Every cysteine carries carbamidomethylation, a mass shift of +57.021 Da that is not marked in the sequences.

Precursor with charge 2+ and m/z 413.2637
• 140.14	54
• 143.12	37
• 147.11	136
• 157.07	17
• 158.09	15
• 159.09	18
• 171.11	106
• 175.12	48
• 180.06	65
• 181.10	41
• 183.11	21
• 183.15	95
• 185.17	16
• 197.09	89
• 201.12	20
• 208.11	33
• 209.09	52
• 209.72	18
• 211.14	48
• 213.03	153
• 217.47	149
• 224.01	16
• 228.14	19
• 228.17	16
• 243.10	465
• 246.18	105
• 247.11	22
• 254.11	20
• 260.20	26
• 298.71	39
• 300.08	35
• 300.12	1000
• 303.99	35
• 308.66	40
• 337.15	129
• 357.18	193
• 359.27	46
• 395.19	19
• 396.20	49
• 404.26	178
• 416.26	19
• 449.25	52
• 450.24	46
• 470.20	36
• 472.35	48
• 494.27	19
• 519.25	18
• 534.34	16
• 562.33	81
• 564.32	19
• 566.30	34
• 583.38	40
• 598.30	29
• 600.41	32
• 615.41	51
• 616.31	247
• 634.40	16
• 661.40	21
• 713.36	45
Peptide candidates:
1. QPQLIVK (prob. 0.95)
Molecular formula: C38H68N10O10 | Precursor mass error: +1.0 ppm | Intensity explained: 22% | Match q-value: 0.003 | Neutral mass: 824.513 Da | Stretches of unproven order: Q1-P2
Fragment annotation: 147.11 y1 | 208.11 b2-18 | 209.09 b2-17 | 228.17 y2-18 | 246.18 y2 | 337.15 b3-17 | 359.27 y3 | 404.26 prec-18^2 | 449.25 b4-18 | 450.24 b4-17 | 472.35 y4 | 562.33 b5-18 | 583.38 y5-17 | 600.41 y5 | 661.40 b6-18

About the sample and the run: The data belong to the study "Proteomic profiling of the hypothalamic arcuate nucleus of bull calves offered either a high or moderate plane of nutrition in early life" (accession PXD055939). Sample species: Bos taurus. The sample: material: hypothalamic arcuate nucleus. Digestion enzyme: trypsin. The mass spectrometer used was Q Exactive HF, with HCD as the fragmentation method.